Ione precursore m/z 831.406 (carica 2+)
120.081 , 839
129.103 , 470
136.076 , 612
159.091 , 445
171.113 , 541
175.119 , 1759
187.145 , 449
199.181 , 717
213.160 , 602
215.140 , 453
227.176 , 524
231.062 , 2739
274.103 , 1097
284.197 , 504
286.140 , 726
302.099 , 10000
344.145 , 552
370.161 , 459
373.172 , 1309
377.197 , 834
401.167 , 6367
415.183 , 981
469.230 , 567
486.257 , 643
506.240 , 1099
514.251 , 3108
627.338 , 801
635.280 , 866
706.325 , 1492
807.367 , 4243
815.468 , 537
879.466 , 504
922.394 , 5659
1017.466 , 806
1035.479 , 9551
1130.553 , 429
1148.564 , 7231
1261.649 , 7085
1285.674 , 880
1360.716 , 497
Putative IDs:
1. DDAVLILDTAEEMAR 99%
PTMs: none
Bonds covered: 12 of 14
Protein: Aspartate carbamoyltransferase (pyrB, A0ABY3ZA94)
Residues: 14-28
Species: Streptomyces rimosus
Residues the ladder does not order: M13-A14
Explained peaks:
m/z 175.119: y1
m/z 377.197: y3
m/z 506.240: y4
m/z 635.280: y5
m/z 706.325: y6
m/z 807.367: y7
m/z 922.394: y8
m/z 1035.479: y9
m/z 1148.564: y10
m/z 1261.649: y11
m/z 1360.716: y12
m/z 231.062: b2
m/z 302.099: b3
m/z 401.167: b4
m/z 514.251: b5
m/z 627.338: b6
m/z 1017.466: y9-H2O
m/z 1130.553: y10-H2O
m/z 274.103: a3
m/z 373.172: a4
m/z 486.257: a5
m/z 171.113: int(AV)
m/z 199.181: int(LI-CO)
m/z 213.160: int(VL)
m/z 227.176: int(LI)
m/z 284.197: int(AVL)
m/z 286.140: int(DAV)

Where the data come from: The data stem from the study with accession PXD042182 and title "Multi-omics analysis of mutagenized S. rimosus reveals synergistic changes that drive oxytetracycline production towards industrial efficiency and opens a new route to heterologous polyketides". The sample was prepared from Streptomyces rimosus subsp. rimosus. Sample conditions: material: cells. Digestion: trypsin. Instrument of acquisition: Q Exactive HF. Multiply charged fragments may be listed at their singly charged m/z, since the data were charge-deconvoluted.